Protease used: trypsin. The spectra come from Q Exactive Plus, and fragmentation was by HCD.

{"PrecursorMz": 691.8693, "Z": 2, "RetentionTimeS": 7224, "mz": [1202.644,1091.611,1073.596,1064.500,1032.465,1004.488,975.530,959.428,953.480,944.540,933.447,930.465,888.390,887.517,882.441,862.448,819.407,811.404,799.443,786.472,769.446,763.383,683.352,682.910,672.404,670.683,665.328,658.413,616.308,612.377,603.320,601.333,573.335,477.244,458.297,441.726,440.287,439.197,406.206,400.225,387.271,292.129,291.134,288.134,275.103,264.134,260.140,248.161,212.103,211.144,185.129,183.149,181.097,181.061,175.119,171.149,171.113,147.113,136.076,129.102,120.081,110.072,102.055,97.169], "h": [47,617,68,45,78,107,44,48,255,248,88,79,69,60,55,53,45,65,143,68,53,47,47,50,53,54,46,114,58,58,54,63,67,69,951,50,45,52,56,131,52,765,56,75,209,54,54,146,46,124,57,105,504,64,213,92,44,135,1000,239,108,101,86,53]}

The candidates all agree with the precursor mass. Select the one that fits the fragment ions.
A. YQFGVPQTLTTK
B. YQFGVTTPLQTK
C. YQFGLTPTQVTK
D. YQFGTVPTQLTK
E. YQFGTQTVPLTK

The answer is E.

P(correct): 99%
Peaks accounted for: 120.081 = imm. F | 129.102 = y1-H2O | 136.076 = imm. Y | 147.113 = y1 | 183.149 = PL-CO internal | 211.144 = PL internal | 248.161 = y2 | 264.134 = a2 | 275.103 = b2-NH3 | 292.129 = b2 | 439.197 = b3 | 440.287 = y4-H2O | 458.297 = y4 | 601.333 = y11-H2O++ | 658.413 = y6 | 683.352 = precursor-NH3++ | 769.446 = y7-NH3 | 786.472 = y7 | 887.517 = y8 | 944.540 = y9 | 1004.488 = b9-H2O | 1073.596 = y10-H2O | 1091.611 = y10 | 1202.644 = y11-NH3